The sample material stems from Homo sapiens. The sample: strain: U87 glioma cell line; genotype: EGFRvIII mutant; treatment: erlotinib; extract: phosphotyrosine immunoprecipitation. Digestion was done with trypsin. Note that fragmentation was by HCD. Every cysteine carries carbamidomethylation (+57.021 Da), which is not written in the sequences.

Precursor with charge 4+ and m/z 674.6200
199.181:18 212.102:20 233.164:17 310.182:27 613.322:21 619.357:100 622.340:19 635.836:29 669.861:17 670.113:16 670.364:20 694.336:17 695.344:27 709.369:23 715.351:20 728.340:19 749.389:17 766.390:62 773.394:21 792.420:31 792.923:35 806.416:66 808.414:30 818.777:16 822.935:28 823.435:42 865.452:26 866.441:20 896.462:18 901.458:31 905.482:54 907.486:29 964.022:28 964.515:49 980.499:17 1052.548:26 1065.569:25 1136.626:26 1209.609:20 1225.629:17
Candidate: KLNVNAKPFVPN[+0.9840]VHAAEFVPSFLR
P(correct): 0.40
Could also be: KLN[+0.9840]VNAKPFVPNVHAAEFVPSFLR (0.20); KLNVN[+0.9840]AKPFVPNVHAAEFVPSFLR (0.20); KLNVNAKPFVPNVHAAEFVPSFLR isolated at M+1 (0.05)
Taxon: Homo sapiens
Marked peaks for the first candidate:
199.181 18 unknown
212.102 20 unknown
233.164 17 unknown
310.182 27 y5(2+)
613.322 21 unknown
619.357 100 y5
622.340 19 unknown
635.836 29 unknown
669.861 17 unknown
670.113 16 precursor-18(4+)
670.364 20 precursor-17(4+)
694.336 17 unknown
695.344 27 unknown
709.369 23 unknown
715.351 20 unknown
728.340 19 unknown
749.389 17 unknown
766.390 62 unknown
773.394 21 unknown
792.420 31 unknown
792.923 35 y14(2+)
806.416 66 unknown
808.414 30 unknown
818.777 16 y22(3+)
822.935 28 unknown
823.435 42 unknown
865.452 26 unknown
866.441 20 unknown
896.462 18 unknown
901.458 31 unknown
905.482 54 unknown
907.486 29 b17-17(2+)
964.022 28 unknown
964.515 49 y17(2+)
980.499 17 unknown
1052.548 26 unknown
1065.569 25 y9
1136.626 26 y10
1209.609 20 unknown
1225.629 17 unknown